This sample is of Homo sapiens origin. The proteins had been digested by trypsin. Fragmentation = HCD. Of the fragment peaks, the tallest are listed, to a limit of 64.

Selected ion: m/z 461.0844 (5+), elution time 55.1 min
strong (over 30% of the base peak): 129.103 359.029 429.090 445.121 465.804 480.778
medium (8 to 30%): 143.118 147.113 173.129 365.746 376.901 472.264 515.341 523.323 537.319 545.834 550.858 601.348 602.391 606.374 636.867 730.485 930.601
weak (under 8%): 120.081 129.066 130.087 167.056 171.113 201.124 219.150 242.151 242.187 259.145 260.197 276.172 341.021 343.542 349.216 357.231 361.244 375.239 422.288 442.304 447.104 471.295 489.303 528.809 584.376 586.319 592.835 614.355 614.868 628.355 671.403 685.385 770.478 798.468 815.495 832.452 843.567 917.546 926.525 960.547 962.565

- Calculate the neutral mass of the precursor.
  Mass (neutral) 2300.386 Da, computed as (m/z − 1.00728) × 5.

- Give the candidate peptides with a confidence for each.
  KFVLMRANIQAVSLKIQTLK
Match confidence: 0.99

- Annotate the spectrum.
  {"imm F": 120.081, "y1-H2O": 129.103, "y1-NH3": 130.087, "internal AV-CO": 143.118, "y1": 147.113, "internal AV": 171.113, "internal SL-CO": 173.129, "internal SL": 201.124, "internal IQ": 242.151, "y2-H2O": 242.187, "b2-NH3": 259.145, "y2": 260.197, "b2": 276.172, "b3-H2O": 357.231, "y3": 361.244, "y6^2+": 365.746, "b3": 375.239, "y7^2+": 422.288, "internal SLKI": 442.304, "y8^2+": 465.804, "b4-NH3": 471.295, "b8-NH3^2+": 472.264, "b8^2+": 480.778, "y4": 489.303, "y9^2+": 515.341, "b9-NH3^2+": 528.809, "b9^2+": 537.319, "y10^2+": 550.858, "y5-H2O": 584.376, "b10-NH3^2+": 592.835, "b10^2+": 601.348, "y5": 602.391, "y11-NH3^2+": 606.374, "b11-NH3^2+": 628.355, "b11^2+": 636.867, "y6": 730.485, "y7": 843.567, "y8": 930.601, "b8": 960.547, "b17-NH3^2+": 962.565}

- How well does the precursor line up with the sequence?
  With a calculated m/z of 461.0826, the error comes to +3.9 ppm.

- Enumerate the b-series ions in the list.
  b2, b3, b8, b9, b10 and b11.

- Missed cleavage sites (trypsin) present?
  Yes: after K1, R6 and K15 (3 in all).

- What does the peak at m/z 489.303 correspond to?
  For m/z 489.303, the assignment is y4: the last 4 residues (QTLK), charge 1+.